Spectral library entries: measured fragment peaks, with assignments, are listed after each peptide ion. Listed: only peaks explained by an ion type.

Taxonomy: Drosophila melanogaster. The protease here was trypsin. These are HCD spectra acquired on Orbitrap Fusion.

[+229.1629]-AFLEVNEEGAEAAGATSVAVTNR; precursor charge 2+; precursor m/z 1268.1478
175.1189 ... 15 [y(1)]; 230.1701 ... 49 [tag ion]; 272.1350 ... 5 [y(2)-NH3]
273.2122 ... 19 [a(1)]; 301.2070 ... 52 [b(1)]; 373.1826 ... 6 [y(3)-NH3]
390.2109 ... 7 [y(3)]; 420.2805 ... 20 [a(2)]; 448.2753 ... 63 [b(2)]
489.2782 ... 5 [y(4)]; 533.3642 ... 16 [a(3)]; 560.3149 ... 14 [y(5)]
561.3594 ... 46 [b(3)]; 659.3829 ... 6 [y(6)]; 662.4073 ... 19 [a(4)]
690.4020 ... 100 [b(4)]; 746.4157 ... 10 [y(7)]; 761.4749 ... 8 [a(5)]
789.4705 ... 31 [b(5)]; 847.4621 ... 6 [y(8)]; 903.5133 ... 20 [b(6)]
975.5212 ... 14 [y(10)]; 1032.5564 ... 15 [b(7)]; 1046.5583 ... 12 [y(11)]
1117.5946 ... 26 [y(12)]; 1161.5974 ... 14 [b(8)]; 1218.6184 ... 9 [b(9)]
1246.6361 ... 10 [y(13)]; 1259.6407 ... 7 [p-NH3++]; 1289.6556 ... 8 [b(10)]
1317.6748 ... 7 [y(14)]; 1374.6963 ... 25 [y(15)]; 1418.6991 ... 7 [b(11)]
1503.7389 ... 16 [y(16)]; 1632.7788 ... 8 [y(17)]; 1729.7952 ... 6 [y(18)-NH3]
1746.8232 ... 16 [y(18)]; 1845.8911 ... 10 [y(19)]; 1974.9365 ... 6 [y(20)]
Conf.: 99%

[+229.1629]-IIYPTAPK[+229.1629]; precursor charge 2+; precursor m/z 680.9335
136.0758 ... 4 [imm Y]; 230.1702 ... 86 [tag ion]; 252.1342 ... 3 [internal PTA-H2O]
270.1447 ... 2 [internal PTA]; 315.2592 ... 39 [a(1)]; 343.2541 ... 72 [b(1)]
376.2756 ... 22 [y(1)]; 428.3432 ... 10 [a(2)]; 456.3383 ... 70 [b(2)]
473.3283 ... 100 [y(2)]; 544.3657 ... 22 [y(3)]; 591.4069 ... 13 [a(3)]
619.4019 ... 47 [b(3)]; 645.4134 ... 9 [y(4)]; 724.4559 ... 4 [y(5)-H2O]
742.4663 ... 78 [y(5)]; 817.5023 ... 8 [b(5)]; 860.5448 ... 4 [a(6)]
870.5295 ... 3 [b(6)-H2O]; 888.5402 ... 10 [b(6)]; 905.5297 ... 28 [y(6)]
1018.6136 ... 13 [y(7)]
Conf.: 99%